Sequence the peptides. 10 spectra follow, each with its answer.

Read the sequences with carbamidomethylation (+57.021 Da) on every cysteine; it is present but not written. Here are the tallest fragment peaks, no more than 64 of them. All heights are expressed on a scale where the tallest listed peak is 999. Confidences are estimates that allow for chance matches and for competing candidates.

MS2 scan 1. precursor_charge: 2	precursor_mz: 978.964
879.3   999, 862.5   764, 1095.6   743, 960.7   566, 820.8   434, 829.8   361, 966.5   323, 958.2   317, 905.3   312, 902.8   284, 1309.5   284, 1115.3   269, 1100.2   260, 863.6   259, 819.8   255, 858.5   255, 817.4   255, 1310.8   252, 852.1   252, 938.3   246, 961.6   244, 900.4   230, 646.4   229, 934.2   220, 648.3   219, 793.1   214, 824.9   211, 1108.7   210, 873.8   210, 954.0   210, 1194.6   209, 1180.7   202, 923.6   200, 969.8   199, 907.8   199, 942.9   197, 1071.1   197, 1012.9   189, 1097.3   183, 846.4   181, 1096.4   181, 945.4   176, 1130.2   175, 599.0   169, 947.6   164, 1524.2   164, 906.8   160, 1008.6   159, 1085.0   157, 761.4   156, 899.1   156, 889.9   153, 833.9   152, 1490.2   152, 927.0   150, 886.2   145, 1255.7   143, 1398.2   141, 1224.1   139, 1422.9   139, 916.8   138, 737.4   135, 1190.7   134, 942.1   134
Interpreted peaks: 820.8 -> y7, 1008.6 -> y9 +ST, 1095.6 -> y10 +S, 1194.6 -> y11 +V, 1309.5 -> y12 +D, 1422.9 -> y13 +L, 648.3 -> b6, 862.5 -> b8 +DV, 863.6 -> b8 isotope, 1096.4 -> y10 isotope
Proposed sequence: GSQFDLDVSSTDTVLNMK
Estimated confidence: 90%
PTMs: none
Calculated mass: 1955.9146 Da
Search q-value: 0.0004
Measured neutral mass: 1955.913 Da

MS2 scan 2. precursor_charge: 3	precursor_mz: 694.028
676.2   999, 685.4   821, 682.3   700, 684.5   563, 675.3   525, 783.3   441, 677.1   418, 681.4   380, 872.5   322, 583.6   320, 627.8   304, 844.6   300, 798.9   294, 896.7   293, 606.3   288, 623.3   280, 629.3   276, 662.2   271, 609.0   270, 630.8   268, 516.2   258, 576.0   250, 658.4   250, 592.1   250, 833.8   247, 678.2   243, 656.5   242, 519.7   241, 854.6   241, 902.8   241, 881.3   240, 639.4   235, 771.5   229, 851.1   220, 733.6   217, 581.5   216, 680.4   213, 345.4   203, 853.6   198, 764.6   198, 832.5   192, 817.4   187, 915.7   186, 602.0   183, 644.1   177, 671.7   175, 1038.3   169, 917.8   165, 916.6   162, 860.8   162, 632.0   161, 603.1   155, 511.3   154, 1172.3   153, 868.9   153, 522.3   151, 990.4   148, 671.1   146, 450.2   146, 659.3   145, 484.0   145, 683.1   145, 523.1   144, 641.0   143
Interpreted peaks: 522.3 -> y10^2, 671.7 -> y13^2 +INA, 902.8 -> y17^2, 583.6 -> b10^2, 676.2 -> b12^2 +GE, 783.3 -> b14^2 +DV
Proposed sequence: LYGEYLINAQGEDVVAGIR
Estimated confidence: 90%
PTMs: none
Calculated mass: 2079.0637 Da
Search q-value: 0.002
Measured neutral mass: 2079.062 Da

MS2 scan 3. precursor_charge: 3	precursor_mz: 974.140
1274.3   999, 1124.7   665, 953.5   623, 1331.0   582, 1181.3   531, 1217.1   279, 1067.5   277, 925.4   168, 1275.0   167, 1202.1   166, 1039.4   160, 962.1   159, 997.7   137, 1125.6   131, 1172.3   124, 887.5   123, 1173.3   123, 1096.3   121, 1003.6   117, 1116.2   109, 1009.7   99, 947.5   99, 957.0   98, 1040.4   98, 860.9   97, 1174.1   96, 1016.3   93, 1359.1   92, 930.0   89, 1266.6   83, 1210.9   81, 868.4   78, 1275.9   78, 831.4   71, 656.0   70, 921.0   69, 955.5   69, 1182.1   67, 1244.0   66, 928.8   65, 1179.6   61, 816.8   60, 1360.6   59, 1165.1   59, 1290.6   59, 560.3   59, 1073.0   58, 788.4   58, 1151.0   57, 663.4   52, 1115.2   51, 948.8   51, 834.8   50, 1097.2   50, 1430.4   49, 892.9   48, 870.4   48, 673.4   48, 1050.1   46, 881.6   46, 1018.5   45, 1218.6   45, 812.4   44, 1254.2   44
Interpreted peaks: 1016.3 -> y9, 1067.5 -> y20^2, 1124.7 -> y21^2 +D, 1181.3 -> y22^2 +I, 1217.1 -> y23^2 +A, 1274.3 -> y24^2 +D, 1331.0 -> y25^2 +L, 560.3 -> b5, 673.4 -> b6 +I, 788.4 -> b7 +D, 1050.1 -> b20^2, 1172.3 -> y22-H2O^2, 887.5 -> y16-H2O^2 or y25^3, 925.4 -> y26^3 or y17^2
Proposed sequence: M[Oxidation]ILDAIDQVGGIYLVTADHGNAEDM[Oxidation]VK
Estimated confidence: 90%
PTMs: oxidation on M1 and oxidation on M25
Calculated mass: 2919.3994 Da
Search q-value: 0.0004
Measured neutral mass: 2919.398 Da

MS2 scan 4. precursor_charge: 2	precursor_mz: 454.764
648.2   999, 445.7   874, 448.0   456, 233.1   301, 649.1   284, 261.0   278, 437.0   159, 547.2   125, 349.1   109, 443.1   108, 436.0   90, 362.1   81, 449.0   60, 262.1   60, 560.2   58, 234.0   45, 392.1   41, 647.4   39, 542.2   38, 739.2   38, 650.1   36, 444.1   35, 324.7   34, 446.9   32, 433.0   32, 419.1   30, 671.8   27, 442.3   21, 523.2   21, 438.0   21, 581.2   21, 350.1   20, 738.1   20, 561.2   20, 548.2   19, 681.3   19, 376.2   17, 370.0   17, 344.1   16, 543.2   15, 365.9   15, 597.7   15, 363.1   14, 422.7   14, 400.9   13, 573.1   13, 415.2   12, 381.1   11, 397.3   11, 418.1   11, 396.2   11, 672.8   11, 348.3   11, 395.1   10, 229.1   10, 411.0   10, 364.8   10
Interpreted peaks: 349.1 -> y3 +SSR, 448.0 -> y4 +V, 547.2 -> y5 +V, 648.2 -> y6 +T, 324.7 -> y6^2, 261.0 -> b2 +FI, 362.1 -> b3 +T, 560.2 -> b5 +VV, 647.4 -> b6 +S, 443.1 -> b4-H2O, 542.2 -> b5-H2O, 233.1 -> a2, 445.7 -> parent-H2O^2, 350.1 -> y3 isotope, 363.1 -> b3 isotope, 444.1 -> b4-H2O isotope, 449.0 -> y4 isotope, 543.2 -> b5-H2O isotope, 548.2 -> y5 isotope, 561.2 -> b5 isotope, 649.1 -> y6 isotope
Proposed sequence: FITVVSSR
Estimated confidence: 99%
PTMs: none
Calculated mass: 907.5127 Da
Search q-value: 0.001
Measured neutral mass: 907.513 Da

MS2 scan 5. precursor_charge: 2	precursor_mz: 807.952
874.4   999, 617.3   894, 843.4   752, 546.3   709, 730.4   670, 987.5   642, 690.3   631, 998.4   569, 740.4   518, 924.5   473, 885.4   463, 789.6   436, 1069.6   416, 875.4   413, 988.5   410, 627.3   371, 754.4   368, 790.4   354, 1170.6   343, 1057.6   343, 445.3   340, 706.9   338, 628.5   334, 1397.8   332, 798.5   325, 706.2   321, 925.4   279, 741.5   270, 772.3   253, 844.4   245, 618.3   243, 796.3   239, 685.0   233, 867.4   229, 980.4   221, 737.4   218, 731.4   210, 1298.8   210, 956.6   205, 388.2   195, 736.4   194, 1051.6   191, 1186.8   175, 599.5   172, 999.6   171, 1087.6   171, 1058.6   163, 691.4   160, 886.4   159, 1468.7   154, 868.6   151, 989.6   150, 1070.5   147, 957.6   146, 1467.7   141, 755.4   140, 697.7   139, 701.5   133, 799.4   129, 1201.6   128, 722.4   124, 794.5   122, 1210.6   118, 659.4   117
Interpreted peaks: 388.2 -> y4, 445.3 -> y5 +G, 546.3 -> y6 +T, 617.3 -> y7 +A, 730.4 -> y8 +I, 843.4 -> y9 +L, 956.6 -> y10 +L, 1057.6 -> y11 +T, 1186.8 -> y12 +E, 659.4 -> b6, 772.3 -> b7 +L, 885.4 -> b8 +L, 998.4 -> b9 +I, 1069.6 -> b10 +A, 1170.6 -> b11 +T, 1298.8 -> b13 +GA, 1397.8 -> b14 +V, 1468.7 -> b15 +A, 685.0 -> y14-H2O^2, 867.4 -> b8-H2O, 980.4 -> b9-H2O, 1051.6 -> b10-H2O, 618.3 -> y7 isotope, 731.4 -> y8 isotope, 844.4 -> y9 isotope, 868.6 -> b8-H2O isotope, 886.4 -> b8 isotope, 957.6 -> y10 isotope, 1058.6 -> y11 isotope, 1070.5 -> b10 isotope
Proposed sequence: EVEAETLLIATGAVAK
Estimated confidence: 99%
PTMs: none
Calculated mass: 1613.8876 Da
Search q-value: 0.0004
Measured neutral mass: 1613.889 Da

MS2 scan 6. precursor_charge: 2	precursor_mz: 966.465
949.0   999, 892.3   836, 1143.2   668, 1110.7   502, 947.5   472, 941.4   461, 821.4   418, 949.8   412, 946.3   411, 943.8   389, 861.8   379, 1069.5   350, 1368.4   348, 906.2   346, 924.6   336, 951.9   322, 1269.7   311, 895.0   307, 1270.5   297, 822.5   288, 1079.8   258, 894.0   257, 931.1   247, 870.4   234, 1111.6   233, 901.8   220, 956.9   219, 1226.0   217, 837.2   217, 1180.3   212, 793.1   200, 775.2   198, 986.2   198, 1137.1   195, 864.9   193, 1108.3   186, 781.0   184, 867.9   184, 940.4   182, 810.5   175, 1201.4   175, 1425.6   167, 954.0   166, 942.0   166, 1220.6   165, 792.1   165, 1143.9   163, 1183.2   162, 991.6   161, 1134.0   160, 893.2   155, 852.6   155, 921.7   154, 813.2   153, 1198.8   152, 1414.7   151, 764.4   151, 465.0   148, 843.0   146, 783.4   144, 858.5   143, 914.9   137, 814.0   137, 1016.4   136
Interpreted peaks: 821.4 -> y7, 991.6 -> y9 +GL, 1269.7 -> y11 +YD, 941.4 -> b8, 1414.7 -> b13, 1270.5 -> y11 isotope
Proposed sequence: SYDVVVYDGLSSEETLR
Estimated confidence: 90%
PTMs: none
Calculated mass: 1930.9160 Da
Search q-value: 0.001
Measured neutral mass: 1930.915 Da

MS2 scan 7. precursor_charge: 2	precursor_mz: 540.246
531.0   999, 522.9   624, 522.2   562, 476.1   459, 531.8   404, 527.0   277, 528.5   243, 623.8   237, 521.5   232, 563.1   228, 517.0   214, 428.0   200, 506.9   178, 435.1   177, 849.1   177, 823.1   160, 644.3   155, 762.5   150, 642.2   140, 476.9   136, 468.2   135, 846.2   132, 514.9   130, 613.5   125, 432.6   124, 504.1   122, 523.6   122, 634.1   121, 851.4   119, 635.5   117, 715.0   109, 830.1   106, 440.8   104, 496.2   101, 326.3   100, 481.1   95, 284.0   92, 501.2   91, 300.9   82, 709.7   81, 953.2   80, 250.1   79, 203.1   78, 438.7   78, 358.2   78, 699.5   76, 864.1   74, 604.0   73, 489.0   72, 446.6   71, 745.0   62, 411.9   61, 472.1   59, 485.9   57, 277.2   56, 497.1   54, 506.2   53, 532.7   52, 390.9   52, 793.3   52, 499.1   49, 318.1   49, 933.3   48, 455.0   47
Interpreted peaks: 476.1 -> y4, 563.1 -> y5 +S, 634.1 -> y6 +A, 517.0 -> b5, 604.0 -> b6 +S, 846.2 -> b8 +EI, 933.3 -> b9 +S, 428.0 -> b4-H2O, 499.1 -> b5-H2O, 203.1 -> a2, 489.0 -> a5, 531.0 -> parent-H2O^2
Proposed sequence: DDSQASEISK
Estimated confidence: 99%
PTMs: none
Calculated mass: 1078.4778 Da
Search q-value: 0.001
Measured neutral mass: 1078.477 Da

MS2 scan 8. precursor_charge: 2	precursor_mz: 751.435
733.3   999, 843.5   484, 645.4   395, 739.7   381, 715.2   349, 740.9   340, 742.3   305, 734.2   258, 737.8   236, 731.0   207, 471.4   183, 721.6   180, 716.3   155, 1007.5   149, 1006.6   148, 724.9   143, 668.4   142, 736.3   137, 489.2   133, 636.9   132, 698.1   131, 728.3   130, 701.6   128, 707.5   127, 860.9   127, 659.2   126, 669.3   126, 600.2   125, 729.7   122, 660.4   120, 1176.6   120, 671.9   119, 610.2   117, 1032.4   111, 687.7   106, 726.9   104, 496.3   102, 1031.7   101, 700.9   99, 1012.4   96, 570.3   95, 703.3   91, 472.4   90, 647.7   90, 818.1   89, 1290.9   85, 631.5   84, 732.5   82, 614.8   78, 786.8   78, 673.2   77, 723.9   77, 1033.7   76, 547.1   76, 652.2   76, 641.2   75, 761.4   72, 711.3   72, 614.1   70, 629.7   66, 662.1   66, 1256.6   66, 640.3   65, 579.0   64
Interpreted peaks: 471.4 -> y5, 570.3 -> y6 +V, 843.5 -> y9 +SAD, 1006.6 -> y10 +Y, 1176.6 -> y12 +GL, 645.4 -> y13^2 +I, 496.3 -> b5, 659.2 -> b6 +Y, 1031.7 -> b10, 668.4 -> y7-NH3, 631.5 -> a6, 742.3 -> parent-H2O^2
Proposed sequence: IVIGLYSADVPVGAK
Estimated confidence: 90%
PTMs: none
Calculated mass: 1500.8552 Da
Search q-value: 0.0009
Measured neutral mass: 1500.855 Da

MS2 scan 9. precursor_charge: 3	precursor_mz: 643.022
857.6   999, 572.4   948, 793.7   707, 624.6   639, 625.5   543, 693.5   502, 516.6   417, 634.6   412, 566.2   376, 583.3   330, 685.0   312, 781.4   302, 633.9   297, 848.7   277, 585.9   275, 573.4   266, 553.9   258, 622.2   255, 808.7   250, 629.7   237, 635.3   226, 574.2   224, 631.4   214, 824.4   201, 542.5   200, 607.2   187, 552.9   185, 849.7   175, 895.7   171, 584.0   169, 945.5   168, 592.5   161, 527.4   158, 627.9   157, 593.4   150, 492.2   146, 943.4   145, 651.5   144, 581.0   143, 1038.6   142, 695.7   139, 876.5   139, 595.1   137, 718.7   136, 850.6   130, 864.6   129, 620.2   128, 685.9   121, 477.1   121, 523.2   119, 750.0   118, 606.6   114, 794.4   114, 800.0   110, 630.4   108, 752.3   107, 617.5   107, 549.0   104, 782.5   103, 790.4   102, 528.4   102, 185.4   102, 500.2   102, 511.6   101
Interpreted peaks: 516.6 -> y9^2, 629.7 -> y11^2 +KP, 693.5 -> y12^2 +K, 750.0 -> y13^2 +I, 793.7 -> y14^2 +S, 542.5 -> b5, 895.7 -> b8 +KKP, 622.2 -> b11^2 +EFA
Proposed sequence: EIVSIKKPEFAPPSEQK
Estimated confidence: 95%
PTMs: none
Calculated mass: 1926.0462 Da
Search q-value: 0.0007
Measured neutral mass: 1926.044 Da

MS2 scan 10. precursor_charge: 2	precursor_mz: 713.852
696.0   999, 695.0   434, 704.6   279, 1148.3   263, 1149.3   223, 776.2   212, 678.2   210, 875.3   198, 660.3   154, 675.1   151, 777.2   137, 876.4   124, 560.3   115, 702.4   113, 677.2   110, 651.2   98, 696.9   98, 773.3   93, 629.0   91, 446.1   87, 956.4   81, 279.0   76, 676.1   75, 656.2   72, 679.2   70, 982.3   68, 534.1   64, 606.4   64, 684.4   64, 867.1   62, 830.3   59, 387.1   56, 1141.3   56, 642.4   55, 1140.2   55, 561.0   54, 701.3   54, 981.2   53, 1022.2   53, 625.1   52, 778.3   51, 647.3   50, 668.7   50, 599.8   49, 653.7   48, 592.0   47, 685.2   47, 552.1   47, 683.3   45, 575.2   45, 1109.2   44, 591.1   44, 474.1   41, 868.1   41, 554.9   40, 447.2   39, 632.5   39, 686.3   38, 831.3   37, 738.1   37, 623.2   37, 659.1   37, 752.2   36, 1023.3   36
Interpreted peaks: 446.1 -> y4, 560.3 -> y5 +N, 675.1 -> y6 +D, 776.2 -> y7 +T, 875.3 -> y8 +V, 629.0 -> y11^2 +FSF, 552.1 -> b5, 651.2 -> b6 +V, 981.2 -> b9 +TDN, 387.1 -> b4-H2O, 534.1 -> b5-H2O, 1148.3 -> b11-NH3, 623.2 -> a6, 704.6 -> parent-H2O^2, 676.1 -> y6 isotope, 777.2 -> y7 isotope, 876.4 -> y8 isotope, 1149.3 -> b11-NH3 isotope
Proposed sequence: GIFSFVTDNPSSR
Estimated confidence: 99%
PTMs: none
Calculated mass: 1425.6888 Da
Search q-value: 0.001
Measured neutral mass: 1425.689 Da

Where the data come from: Sample species: Ceratopteris richardii. Peptides were generated by digestion with trypsin. Instrument: Orbitrap Fusion. Fragment tolerance: 0.5 m/z.